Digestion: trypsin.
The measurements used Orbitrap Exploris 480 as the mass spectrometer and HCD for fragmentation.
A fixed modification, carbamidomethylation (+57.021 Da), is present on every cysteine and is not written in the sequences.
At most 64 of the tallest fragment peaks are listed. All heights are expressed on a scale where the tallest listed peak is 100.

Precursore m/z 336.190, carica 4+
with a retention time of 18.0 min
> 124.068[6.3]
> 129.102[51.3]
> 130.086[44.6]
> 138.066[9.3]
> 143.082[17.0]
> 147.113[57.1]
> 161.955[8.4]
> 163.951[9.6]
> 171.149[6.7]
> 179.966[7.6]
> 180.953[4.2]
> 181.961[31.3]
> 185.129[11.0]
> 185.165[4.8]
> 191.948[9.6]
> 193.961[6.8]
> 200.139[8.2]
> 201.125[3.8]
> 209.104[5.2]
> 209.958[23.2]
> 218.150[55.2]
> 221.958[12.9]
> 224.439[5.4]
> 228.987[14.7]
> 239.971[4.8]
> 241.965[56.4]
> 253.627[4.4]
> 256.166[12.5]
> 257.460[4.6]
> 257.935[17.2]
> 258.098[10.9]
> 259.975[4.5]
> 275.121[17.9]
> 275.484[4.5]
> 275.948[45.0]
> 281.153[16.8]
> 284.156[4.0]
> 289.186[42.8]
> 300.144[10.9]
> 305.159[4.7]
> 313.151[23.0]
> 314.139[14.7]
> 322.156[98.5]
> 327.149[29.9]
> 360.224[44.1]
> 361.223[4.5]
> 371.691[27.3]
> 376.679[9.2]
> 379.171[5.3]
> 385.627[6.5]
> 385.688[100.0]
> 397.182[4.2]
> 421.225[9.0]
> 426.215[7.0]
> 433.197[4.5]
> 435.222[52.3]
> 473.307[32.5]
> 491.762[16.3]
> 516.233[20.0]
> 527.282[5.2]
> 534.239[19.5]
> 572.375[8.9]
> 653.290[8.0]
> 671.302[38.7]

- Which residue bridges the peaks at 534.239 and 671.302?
  The difference is 137.063, which corresponds to histidine (H), residue mass 137.059.

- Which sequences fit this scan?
  HHTGTHVVLAAAK, 99%

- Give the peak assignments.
  147.113: y1
218.150: y2
289.186: y3
360.224: y4
473.307: y5
572.375: y6
275.121: b2
138.066: b2^2+
433.197: b4
534.239: b5
671.302: b6
224.439: b6^3+
385.688: b7^2+
257.460: b7^3+
435.222: b8^2+
491.762: b9^2+
527.282: b10^2+
129.102: y1-18
130.086: y1-17
200.139: y2-18
201.125: y2-17
516.233: b5-18
653.290: b6-18
327.149: b6-18^2+
376.679: b7-18^2+
426.215: b8-18^2+
143.082: internal AA
185.129: internal LA
256.166: internal LAA
397.182: internal HTGT

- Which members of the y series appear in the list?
  y1, y2, y3, y4, y5 and y6.

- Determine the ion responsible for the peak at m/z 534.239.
  The signal at m/z 534.239 corresponds to b5, namely the first 5 residues (HHTGT), charge 1+.

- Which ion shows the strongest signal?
  Peak m/z 385.688 -> b7^2+: the first 7 residues (HHTGTHV), charge 2+.

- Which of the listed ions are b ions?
  b2, b4, b5, b6, b7, b8, b9 and b10.